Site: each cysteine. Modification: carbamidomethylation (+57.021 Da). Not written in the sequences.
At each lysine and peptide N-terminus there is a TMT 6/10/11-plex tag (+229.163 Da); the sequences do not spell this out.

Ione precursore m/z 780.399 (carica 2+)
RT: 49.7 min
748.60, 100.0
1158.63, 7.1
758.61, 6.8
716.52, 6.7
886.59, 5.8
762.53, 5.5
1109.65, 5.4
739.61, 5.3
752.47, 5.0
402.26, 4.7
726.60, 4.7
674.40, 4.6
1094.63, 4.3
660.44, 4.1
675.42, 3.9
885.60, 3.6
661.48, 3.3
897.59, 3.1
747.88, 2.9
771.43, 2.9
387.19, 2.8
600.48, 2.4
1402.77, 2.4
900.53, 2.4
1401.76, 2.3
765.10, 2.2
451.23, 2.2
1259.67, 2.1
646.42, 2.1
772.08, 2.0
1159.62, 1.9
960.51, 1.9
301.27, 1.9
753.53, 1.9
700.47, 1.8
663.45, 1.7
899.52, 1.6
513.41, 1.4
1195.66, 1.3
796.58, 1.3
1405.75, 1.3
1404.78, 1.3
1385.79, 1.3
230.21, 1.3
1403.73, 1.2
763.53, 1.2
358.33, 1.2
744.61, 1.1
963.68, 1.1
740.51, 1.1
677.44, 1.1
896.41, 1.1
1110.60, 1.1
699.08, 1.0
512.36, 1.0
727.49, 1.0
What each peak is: {"451.23": "y(3)", "1158.63": "y(10)", "1259.67": "y(11)", "301.27": "b(1)", "402.26": "b(2)", "600.48": "b(4)", "796.58": "b(6)", "897.59": "b(7)", "1109.65": "b(9)", "1385.79": "b(11)", "646.42": "y(5)-NH3", "771.43": "parent-H2O^2+", "1110.60": "b(9) 13C", "1159.62": "y(10) 13C"}
Proposed peptide: ATPTPVTPDM[+15.9949]ER, 90%
Calculated mass: 1558.7864 Da
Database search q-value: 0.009
Species: Mus musculus
Precursor neutral mass: 1558.783 Da
Stretches of unproven order: P3-T4, P5-V6, P8-D9, M10-E11

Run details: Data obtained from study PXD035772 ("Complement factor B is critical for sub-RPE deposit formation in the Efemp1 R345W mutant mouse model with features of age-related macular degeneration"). The origin of the sample is Mus musculus. Proteins were digested with trypsin. These are CID spectra acquired on Orbitrap Fusion Lumos. The fragment scans are low resolution (about ±0.5 m/z).